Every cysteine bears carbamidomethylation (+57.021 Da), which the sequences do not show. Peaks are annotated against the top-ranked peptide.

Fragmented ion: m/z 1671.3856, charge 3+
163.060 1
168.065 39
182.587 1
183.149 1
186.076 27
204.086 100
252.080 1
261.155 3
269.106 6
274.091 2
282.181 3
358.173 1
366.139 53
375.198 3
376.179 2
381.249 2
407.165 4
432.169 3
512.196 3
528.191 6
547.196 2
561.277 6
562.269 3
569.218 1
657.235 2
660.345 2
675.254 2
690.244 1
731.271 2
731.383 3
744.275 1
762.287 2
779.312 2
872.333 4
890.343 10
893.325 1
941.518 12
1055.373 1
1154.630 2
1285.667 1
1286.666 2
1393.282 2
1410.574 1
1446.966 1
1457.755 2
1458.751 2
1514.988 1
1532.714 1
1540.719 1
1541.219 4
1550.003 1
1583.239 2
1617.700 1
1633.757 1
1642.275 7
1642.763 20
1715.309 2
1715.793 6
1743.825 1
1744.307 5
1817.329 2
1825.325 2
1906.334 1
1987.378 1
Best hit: no reliable match

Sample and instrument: Peptides were produced with trypsin as the protease. Fragmentation used: HCD.